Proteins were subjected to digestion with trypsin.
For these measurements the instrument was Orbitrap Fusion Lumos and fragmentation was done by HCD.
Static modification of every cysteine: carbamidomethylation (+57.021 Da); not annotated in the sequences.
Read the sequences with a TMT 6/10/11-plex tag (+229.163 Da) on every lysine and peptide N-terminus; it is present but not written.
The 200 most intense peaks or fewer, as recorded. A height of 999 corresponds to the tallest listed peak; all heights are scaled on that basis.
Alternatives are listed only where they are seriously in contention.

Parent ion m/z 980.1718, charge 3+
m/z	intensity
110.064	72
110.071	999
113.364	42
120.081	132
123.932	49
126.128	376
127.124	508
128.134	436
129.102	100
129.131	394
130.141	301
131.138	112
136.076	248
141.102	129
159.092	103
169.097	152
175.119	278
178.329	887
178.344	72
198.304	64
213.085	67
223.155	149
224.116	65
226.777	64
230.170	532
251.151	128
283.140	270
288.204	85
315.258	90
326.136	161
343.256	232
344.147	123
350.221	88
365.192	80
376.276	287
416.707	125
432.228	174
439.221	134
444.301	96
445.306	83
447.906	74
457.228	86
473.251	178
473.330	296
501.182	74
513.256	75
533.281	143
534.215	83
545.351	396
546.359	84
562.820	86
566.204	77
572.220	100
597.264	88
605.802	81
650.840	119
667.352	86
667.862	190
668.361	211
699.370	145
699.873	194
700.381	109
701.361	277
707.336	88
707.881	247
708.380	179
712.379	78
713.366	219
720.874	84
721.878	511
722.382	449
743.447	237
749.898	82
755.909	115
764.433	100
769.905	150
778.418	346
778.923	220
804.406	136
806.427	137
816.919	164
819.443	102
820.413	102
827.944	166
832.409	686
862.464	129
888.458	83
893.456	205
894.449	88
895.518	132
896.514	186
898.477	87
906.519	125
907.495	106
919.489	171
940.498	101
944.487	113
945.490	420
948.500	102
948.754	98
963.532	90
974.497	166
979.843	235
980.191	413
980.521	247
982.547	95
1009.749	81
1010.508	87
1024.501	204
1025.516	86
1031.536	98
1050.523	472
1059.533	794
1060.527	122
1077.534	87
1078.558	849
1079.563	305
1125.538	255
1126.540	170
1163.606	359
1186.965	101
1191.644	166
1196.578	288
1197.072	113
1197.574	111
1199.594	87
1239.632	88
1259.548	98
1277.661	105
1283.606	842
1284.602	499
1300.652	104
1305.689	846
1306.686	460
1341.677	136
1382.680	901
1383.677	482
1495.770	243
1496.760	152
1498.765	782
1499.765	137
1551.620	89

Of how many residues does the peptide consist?
24 residues.

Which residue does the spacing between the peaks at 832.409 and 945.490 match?
The gap is 113.081, which matches leucine or isoleucine (L/I), residue mass 113.084.

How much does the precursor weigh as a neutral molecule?
With 1.00728 as the proton mass, (m/z − 1.00728) × 3 = 2937.494 Da.

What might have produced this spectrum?
SDTPAMLNPANVPTHLMVLCCVLR (very high, 99%)

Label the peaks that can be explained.
110.071: immonium H
126.128: tag reporter
127.124: tag reporter
128.134: tag reporter
129.131: tag reporter
130.141: tag reporter
131.138: tag reporter
175.119: y1
230.170: cleaved tag
283.140: NPA internal
288.204: y2
432.228: b2
533.281: b3
650.840: y10++
701.361: b5
707.336: y5
749.898: y12++
820.413: y6
832.409: b6
888.458: b15++
919.489: y7
940.498: y16++
945.490: b7
974.497: prec-NH3+++
1010.508: b17++
1031.536: a8
1050.523: y8
1059.533: b8
1060.527: b8 isotope
1163.606: y9
1300.652: y10
1341.677: b11
1382.680: b23++
1498.765: y12
1499.765: y12 isotope
Looks chimeric with: LTTPTYGDLNHLVSATMSGVTTCLR, charge 3, m/z 979.84; its peaks: b2 444.301, b3 545.351, b5 743.447, y8 893.456, b6 906.519, b7 963.532, b8 1078.558, y10 1125.538, b9 1191.644, y11 1196.578, y12 1283.606, b10 1305.689, y14 1495.770